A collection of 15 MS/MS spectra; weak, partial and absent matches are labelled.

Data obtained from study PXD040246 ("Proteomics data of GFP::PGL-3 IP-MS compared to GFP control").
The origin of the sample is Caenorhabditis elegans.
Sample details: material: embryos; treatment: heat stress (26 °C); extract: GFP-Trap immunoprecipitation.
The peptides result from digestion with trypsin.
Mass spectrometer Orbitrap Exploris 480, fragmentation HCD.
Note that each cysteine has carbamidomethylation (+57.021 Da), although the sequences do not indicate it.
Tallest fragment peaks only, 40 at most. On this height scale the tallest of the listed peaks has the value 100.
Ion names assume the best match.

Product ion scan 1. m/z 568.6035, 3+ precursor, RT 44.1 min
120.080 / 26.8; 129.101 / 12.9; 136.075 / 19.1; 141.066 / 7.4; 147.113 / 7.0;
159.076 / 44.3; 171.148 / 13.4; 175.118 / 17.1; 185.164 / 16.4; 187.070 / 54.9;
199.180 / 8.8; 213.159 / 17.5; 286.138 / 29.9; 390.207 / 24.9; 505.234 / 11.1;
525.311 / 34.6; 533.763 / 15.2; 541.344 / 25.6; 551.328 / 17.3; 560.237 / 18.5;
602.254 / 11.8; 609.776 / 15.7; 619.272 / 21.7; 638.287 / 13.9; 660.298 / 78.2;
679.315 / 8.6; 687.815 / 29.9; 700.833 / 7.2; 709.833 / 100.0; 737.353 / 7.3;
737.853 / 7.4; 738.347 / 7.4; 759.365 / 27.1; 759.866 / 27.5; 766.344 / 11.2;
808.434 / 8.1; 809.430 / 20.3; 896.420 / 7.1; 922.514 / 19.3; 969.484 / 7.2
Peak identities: none
Best candidate: unidentified

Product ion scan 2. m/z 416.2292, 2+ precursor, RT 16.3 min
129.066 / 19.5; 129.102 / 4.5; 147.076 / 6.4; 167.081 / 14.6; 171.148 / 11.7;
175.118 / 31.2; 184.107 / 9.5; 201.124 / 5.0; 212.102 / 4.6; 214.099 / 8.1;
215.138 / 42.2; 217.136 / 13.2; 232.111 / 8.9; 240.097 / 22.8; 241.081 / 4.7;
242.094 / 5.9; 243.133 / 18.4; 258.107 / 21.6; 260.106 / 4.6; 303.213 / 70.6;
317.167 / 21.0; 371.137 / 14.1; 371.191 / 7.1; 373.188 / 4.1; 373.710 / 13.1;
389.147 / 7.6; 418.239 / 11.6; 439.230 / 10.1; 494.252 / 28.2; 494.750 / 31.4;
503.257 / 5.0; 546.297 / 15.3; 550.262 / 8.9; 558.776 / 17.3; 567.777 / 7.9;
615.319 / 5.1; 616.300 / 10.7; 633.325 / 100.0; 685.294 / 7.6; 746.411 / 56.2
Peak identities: none
Best candidate: no confident match

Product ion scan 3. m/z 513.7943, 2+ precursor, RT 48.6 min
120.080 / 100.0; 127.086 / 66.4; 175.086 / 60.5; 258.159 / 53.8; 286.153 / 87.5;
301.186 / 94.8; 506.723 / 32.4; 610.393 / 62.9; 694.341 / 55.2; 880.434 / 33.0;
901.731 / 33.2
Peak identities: 258.16 a2, 286.15 b2, 301.19 y3, 610.39 y6
Best candidate: VWMPLVPGK
Assignment confidence: probable

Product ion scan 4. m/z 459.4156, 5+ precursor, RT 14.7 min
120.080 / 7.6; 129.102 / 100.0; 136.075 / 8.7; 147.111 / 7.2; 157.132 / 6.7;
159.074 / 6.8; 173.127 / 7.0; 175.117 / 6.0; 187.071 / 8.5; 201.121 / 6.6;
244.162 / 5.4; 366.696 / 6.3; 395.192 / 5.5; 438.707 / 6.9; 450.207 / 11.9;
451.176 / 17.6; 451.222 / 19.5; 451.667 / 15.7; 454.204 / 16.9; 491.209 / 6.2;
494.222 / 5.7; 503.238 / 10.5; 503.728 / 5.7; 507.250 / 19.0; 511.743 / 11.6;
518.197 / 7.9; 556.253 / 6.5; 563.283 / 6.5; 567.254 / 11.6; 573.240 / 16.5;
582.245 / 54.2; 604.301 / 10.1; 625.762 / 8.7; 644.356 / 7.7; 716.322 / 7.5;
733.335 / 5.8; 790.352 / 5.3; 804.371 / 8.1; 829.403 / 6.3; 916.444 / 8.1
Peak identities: none
Best candidate: no confident match

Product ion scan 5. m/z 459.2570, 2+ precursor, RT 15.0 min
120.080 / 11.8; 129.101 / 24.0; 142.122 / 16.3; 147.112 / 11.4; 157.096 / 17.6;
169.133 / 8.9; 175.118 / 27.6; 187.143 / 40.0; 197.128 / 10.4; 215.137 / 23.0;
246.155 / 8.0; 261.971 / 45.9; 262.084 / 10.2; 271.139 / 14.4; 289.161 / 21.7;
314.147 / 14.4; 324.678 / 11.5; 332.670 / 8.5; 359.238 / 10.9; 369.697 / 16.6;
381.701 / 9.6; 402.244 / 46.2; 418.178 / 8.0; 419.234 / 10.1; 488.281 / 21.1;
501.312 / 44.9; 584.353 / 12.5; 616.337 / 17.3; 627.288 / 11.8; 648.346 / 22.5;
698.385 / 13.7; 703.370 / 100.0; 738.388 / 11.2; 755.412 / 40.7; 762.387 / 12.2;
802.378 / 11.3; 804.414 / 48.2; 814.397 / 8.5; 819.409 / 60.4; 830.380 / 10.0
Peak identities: 175.12 y1, 187.14 a2, 197.13 b2-H2O, 215.14 b2, 246.16 y2, 359.24 y3, 488.28 y4, 616.34 y5, 703.37 y6, 804.41 y7
Best candidate: ITSQELAR
Assignment confidence: likely
Runners-up: LTSQEIAR [unlikely]
I/L variants: identical fragment masses.

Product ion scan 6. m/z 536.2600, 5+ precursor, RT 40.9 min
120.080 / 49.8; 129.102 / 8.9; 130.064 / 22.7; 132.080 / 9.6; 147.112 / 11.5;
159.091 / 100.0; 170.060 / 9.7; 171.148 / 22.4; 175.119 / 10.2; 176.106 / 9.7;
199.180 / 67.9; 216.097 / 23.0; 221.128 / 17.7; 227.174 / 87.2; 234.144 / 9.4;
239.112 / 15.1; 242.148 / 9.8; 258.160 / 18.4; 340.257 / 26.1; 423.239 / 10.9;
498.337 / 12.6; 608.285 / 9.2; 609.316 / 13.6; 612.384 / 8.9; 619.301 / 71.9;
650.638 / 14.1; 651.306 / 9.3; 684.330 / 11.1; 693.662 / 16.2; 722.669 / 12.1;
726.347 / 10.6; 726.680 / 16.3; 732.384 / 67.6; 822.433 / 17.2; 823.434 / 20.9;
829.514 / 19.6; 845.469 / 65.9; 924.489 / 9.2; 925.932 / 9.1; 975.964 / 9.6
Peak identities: none
Best candidate: none found

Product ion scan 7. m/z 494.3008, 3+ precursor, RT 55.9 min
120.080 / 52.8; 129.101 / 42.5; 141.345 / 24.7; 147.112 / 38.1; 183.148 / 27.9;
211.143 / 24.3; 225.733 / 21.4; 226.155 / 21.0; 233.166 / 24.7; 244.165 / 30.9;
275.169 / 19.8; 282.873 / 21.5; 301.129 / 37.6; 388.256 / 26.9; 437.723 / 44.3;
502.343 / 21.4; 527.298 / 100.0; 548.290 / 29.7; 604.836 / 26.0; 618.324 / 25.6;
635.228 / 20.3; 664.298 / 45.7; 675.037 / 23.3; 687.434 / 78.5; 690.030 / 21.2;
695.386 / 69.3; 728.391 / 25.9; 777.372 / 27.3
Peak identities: 129.10 y1-H2O, 147.11 y1, 275.17 y2, 301.13 b2, 388.26 y3, 527.30 b4, 687.43 y6, 695.39 b6
Best candidate: HYLLPAVSVLLQK
Assignment confidence: confident

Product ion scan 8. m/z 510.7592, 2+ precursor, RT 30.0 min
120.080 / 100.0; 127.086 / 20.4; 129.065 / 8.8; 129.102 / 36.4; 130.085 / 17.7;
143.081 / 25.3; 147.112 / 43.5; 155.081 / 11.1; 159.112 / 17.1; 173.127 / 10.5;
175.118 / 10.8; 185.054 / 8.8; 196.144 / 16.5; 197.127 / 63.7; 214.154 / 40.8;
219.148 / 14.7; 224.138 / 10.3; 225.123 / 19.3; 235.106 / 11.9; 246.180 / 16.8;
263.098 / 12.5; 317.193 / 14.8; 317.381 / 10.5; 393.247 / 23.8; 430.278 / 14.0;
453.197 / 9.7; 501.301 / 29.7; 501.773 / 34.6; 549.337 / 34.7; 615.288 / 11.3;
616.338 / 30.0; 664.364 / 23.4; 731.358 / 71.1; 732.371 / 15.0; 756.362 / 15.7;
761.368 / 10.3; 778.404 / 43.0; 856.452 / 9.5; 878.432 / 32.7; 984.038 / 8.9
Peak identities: none
Best candidate: no peptide assigned

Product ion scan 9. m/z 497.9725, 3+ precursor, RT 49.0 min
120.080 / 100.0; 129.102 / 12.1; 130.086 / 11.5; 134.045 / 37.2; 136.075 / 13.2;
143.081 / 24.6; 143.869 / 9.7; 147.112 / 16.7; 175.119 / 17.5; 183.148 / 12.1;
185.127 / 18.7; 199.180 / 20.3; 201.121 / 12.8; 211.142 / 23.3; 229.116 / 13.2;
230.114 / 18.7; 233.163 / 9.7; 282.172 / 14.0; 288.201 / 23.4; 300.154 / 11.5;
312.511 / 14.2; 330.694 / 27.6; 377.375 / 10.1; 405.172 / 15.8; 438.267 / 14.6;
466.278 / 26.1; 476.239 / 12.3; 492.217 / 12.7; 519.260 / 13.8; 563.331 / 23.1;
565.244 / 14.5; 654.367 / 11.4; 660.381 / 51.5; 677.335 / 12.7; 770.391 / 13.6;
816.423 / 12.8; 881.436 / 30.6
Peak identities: 175.12 y1, 185.13 b2, 282.17 y5++, 330.69 y6++, 438.27 internal PLVQ, 466.28 y4, 563.33 y5, 660.38 y6
Best candidate: IAPLPLVQPPPPPR
Assignment confidence: probable

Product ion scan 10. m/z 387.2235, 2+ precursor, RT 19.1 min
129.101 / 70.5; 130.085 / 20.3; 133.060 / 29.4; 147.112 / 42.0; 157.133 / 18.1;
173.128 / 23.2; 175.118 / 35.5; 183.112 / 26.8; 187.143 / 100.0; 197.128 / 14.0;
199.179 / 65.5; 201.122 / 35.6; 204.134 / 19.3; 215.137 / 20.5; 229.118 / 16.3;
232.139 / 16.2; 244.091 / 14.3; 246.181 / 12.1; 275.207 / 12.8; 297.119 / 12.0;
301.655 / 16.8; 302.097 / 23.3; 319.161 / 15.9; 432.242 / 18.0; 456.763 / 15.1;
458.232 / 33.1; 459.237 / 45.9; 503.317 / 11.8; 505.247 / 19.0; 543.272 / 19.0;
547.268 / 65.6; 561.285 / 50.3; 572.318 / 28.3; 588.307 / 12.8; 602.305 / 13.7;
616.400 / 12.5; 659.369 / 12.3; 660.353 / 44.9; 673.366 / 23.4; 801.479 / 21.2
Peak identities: 129.10 y1-H2O, 130.09 y1-NH3, 147.11 y1, 199.18 a2, 246.18 y2, 302.10 internal DDA, 432.24 y4, 547.27 y5, 660.35 y6
Best candidate: LIDDAVK
Assignment confidence: likely
Runners-up: LVELGDK [unlikely]
Another sequence also explains some of the peaks.

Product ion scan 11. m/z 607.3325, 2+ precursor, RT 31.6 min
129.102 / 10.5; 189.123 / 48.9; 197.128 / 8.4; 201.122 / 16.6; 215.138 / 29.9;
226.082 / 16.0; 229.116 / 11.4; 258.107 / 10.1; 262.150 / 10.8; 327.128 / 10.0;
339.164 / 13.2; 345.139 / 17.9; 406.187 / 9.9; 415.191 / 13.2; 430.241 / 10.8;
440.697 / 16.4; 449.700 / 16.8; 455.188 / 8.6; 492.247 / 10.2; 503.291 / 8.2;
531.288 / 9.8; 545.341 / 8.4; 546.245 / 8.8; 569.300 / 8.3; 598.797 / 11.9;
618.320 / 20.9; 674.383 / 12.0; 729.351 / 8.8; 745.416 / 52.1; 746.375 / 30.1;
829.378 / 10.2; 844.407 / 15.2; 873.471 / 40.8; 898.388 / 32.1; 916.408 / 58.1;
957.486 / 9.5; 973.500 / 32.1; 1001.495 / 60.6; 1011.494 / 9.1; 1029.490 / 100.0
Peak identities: 201.12 a2, 229.12 b2, 430.24 y4, 531.29 y5
Best candidate: DIINQVTPGTR
Assignment confidence: possible

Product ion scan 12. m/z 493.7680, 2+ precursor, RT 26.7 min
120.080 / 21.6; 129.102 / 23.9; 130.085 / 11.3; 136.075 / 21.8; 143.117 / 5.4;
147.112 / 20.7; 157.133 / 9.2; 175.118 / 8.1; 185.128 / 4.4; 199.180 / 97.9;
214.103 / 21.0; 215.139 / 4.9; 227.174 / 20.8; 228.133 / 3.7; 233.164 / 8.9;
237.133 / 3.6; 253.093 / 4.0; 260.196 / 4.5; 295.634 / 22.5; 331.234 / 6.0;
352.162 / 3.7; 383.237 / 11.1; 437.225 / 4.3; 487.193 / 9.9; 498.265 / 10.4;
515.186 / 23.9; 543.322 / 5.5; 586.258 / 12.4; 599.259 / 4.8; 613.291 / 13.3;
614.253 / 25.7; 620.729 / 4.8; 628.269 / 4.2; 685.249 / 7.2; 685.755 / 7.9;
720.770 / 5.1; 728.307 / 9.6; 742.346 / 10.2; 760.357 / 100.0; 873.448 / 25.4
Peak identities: 120.08 imm(F), 129.10 y1-H2O, 130.09 y1-NH3, 147.11 y1, 199.18 a2, 227.17 b2, 237.13 internal HV, 253.09 internal DH, 352.16 internal DHV, 383.24 y3, 437.23 y7++, 498.27 y4, 515.19 internal FDDH, 613.29 y5, 742.35 y6-H2O, 760.36 y6, 873.45 y7
Best candidate: IIFDDHVK
Assignment confidence: confident

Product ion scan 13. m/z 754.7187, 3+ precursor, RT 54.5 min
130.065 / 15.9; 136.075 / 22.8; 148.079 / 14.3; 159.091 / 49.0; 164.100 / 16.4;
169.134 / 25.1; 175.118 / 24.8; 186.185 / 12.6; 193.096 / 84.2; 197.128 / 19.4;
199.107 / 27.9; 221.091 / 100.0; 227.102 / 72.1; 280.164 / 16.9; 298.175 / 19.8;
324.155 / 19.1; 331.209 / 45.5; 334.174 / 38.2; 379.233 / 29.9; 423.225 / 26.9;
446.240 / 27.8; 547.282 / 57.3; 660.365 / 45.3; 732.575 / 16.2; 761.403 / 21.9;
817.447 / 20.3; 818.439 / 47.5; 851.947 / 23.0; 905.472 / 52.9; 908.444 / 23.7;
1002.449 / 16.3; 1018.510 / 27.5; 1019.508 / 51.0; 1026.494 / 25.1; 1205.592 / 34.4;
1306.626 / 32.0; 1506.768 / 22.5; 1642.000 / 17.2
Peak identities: none
Best candidate: unidentified

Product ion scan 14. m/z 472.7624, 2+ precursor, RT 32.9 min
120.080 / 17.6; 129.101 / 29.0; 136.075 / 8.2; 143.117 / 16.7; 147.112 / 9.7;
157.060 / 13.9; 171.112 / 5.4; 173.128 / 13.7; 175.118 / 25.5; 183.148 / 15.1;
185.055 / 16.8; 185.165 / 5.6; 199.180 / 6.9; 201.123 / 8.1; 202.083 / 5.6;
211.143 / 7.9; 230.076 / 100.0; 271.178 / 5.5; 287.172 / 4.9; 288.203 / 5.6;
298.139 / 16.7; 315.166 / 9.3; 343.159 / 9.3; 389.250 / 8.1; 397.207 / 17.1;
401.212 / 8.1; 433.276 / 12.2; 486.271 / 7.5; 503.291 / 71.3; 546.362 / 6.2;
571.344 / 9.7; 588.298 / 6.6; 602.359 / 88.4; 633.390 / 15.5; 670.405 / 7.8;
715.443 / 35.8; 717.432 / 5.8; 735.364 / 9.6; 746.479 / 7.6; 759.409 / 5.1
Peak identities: 129.10 y1-H2O, 147.11 y1, 202.08 a2, 230.08 b2, 315.17 a3, 343.16 b3, 602.36 y5, 715.44 y6
Best candidate: NDLLGERK
Assignment confidence: unlikely

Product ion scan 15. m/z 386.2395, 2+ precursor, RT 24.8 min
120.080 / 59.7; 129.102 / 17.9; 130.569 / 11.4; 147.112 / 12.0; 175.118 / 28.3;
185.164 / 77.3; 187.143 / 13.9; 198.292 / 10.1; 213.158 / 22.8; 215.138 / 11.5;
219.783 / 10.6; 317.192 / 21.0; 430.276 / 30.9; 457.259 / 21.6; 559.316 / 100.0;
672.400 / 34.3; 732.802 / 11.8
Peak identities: 175.12 y1, 185.16 a2, 213.16 b2, 317.19 y3, 430.28 y4, 559.32 y5, 672.40 y6
Best candidate: VLEIAAR
Assignment confidence: probable